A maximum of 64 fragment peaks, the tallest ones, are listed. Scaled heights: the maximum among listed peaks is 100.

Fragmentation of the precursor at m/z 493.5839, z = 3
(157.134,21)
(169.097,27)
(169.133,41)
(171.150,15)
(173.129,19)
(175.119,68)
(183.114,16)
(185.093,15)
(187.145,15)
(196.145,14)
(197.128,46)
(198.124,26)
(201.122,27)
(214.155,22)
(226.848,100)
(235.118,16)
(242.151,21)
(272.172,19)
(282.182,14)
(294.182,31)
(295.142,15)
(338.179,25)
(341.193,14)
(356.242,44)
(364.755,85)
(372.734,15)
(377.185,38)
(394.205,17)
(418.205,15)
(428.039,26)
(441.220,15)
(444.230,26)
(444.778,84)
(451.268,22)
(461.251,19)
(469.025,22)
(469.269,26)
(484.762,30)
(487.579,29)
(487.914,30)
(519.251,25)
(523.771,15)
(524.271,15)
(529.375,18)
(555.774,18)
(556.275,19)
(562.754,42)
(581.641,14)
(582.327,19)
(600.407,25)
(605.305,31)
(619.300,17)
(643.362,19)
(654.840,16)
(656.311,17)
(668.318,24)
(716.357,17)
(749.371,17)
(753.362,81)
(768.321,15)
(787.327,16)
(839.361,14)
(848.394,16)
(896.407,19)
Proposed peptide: QLLGDAQPHTGGER - 0.99
Modifications: none; Monoisotopic mass: 1477.7274 Da; Error: +1.7 ppm; Intensity explained: 25%; Bond coverage: 8 of 13; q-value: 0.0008; Neutral mass: 1477.730 Da; Cleavage: one end was not made by the enzyme; Order not fixed by the main ion series: Q1-L2, G4-A6, G11-E13
Peak labels: y1 at 175.119, a2 at 214.155, b2 at 242.151, y7^2 at 377.185, y4 at 418.205, y8^2 at 441.220, precursor-18^3 at 487.579, precursor-17^3 at 487.914, y5 at 519.251, y11^2 at 562.754, y12^2 at 619.300, y6 at 656.311, y7 at 753.362

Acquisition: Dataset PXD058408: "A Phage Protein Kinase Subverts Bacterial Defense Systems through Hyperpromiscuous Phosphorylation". organism=Escherichia coli. Sample details: material: cells. Digested with trypsin. The experiment used HCD for fragmentation.